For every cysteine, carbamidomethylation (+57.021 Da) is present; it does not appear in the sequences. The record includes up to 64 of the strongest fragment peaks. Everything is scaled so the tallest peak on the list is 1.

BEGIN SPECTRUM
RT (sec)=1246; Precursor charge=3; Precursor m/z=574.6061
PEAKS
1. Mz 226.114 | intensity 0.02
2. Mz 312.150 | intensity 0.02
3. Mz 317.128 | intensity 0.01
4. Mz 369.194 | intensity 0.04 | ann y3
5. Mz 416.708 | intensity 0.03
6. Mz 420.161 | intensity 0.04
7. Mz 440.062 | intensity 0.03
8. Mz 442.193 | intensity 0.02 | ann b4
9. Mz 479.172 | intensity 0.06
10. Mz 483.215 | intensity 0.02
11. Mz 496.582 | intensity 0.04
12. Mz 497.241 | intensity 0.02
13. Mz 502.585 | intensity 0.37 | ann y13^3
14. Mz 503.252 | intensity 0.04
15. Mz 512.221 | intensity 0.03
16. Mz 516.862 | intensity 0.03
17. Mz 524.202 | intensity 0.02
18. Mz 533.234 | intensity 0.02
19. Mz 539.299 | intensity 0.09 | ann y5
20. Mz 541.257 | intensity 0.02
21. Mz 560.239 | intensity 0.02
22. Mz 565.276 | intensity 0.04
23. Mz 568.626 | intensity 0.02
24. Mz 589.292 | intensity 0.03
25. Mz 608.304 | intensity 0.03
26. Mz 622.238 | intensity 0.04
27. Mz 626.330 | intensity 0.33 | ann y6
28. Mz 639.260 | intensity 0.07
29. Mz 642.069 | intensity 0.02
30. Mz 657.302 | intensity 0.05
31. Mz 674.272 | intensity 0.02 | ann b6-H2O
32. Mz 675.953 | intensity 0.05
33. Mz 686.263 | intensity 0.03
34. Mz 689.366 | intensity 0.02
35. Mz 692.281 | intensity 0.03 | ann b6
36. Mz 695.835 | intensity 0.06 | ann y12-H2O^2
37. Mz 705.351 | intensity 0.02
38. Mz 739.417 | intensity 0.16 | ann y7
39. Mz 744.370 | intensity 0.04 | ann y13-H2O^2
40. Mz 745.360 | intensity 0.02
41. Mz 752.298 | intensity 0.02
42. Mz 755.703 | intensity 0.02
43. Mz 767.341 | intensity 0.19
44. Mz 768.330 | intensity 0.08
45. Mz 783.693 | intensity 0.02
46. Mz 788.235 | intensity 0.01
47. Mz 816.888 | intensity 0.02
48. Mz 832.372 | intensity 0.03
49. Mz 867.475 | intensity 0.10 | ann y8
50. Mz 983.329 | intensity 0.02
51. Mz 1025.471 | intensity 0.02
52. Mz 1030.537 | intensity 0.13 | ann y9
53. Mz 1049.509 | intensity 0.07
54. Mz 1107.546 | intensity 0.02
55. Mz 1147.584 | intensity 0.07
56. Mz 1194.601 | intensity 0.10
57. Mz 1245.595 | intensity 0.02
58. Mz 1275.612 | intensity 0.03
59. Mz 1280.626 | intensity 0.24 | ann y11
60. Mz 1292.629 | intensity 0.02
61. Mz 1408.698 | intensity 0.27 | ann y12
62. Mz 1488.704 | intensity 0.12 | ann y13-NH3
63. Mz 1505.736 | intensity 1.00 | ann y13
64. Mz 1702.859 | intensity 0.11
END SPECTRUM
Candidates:
1. TDPQSYYQISGIHGR - confident
PTMs: none
Calculated mass: 1720.8169 Da
Matched intensity: 63%
Bonds covered: 9 of 14
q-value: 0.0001
Protein match: tyrosinase (PDIGIT_LOCUS11558, A0A9W4ULZ7)
Location: 95-109
Order not fixed by the main ion series: T1-D2, S5-Y6, G11-I12, H13-R15

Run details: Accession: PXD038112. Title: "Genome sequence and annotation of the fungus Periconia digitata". The sample comes from Periconia digitata. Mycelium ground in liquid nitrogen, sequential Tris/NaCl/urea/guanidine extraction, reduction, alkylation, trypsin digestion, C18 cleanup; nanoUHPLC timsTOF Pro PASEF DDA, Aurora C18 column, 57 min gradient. Sample conditions: strain: Y3 (CNCM I-4278); material: mycelium. Digestion enzyme: trypsin. Instrument = timsTOF Pro.